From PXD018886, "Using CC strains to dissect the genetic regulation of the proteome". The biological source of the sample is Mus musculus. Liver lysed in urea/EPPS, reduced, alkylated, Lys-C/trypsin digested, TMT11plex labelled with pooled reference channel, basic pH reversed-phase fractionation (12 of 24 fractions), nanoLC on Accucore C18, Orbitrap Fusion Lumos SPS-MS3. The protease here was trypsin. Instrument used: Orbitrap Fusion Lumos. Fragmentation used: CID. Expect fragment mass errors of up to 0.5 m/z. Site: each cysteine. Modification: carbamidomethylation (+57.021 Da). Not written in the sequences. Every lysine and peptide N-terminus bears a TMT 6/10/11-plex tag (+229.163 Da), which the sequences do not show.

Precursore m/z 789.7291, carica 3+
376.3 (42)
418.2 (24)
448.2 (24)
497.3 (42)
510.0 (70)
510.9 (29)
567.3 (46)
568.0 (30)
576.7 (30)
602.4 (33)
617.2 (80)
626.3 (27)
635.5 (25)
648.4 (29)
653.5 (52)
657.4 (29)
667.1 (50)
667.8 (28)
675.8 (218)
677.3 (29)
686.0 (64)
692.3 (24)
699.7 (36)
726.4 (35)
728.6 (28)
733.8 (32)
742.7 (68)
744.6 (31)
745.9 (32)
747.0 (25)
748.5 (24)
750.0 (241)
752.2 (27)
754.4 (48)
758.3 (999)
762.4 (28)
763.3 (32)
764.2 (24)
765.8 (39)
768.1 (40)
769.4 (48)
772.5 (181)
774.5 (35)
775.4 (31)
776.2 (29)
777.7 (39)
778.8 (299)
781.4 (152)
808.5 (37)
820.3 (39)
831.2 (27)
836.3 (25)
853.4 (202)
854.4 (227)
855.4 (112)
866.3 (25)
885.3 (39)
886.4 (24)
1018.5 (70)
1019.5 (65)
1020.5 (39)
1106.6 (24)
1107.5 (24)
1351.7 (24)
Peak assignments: 448.2 [y(4)]; 510.0 [y(10)(2+)]; 648.4 [y(6)]; 653.5 [b(3)]; 675.8 [b(10)(2+)]; 754.4 [b(4)]; 758.3 [y(15)(2+)]; 763.3 [y(7)]; 820.3 [y(8)]; 853.4 [b(5)]; 1018.5 [y(10)]
Top candidate: FLYTVPNGNNPTGN(+0.98)SLTGDR (0.75)